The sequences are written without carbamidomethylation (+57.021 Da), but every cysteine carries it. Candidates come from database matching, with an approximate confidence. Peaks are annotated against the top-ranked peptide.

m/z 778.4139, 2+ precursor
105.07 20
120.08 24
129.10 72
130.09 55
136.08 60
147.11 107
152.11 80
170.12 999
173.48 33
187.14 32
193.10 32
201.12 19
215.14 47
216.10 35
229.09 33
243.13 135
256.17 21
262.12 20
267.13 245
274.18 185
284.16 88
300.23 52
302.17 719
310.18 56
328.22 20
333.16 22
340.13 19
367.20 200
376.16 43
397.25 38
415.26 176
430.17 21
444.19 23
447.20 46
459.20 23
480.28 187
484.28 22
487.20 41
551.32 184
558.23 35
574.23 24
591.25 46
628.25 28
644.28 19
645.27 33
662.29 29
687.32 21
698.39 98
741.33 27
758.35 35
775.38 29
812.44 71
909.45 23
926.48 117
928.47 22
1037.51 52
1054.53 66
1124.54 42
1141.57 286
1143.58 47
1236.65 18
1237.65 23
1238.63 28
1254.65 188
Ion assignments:
- 147.11: y1
- 310.18: y2
- 367.20: y3
- 480.28: y4
- 551.32: y5
- 698.39: y6
- 812.44: y7
- 926.48: y8
- 1054.53: y9
- 1141.57: y10
- 1254.65: y11
- 302.17: b2
- 415.26: b3
- 129.10: y1-H2O
- 130.09: y1-NH3
- 909.45: y8-NH3
- 1037.51: y9-NH3
- 1124.54: y10-NH3
- 284.16: b2-H2O
- 397.25: b3-H2O
- 484.28: b4-H2O
- 274.18: a2
- 201.12: int. LS
- 216.10: int. SQ
- 229.09: int. NN
- 262.12: int. NF
- 300.23: int. K[+86.0368]L-CO
- 328.22: int. K[+86.0368]L
- 333.16: int. NFA
- 376.16: int. NNF
- 444.19: int. SQNN
- 447.20: int. NNFA
- 120.08: imm(F)
- 136.08: imm(Y)
First choice: SK[+86.0368]LSQNNFALGYK, probability 90%
Error: +5.8 ppm; Matched intensity: 61%; From protein: Non-selective voltage-gated ion channel VDAC3 (Vdac3, Q60931); Protein positions: 162-174; Species: Mus musculus; Measured neutral mass: 1554.813 Da; Stretches of unproven order: S1-K2

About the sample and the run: Species of origin: Mus musculus. enzyme=trypsin. Fragmentation by HCD; spectra measured on Q Exactive Plus.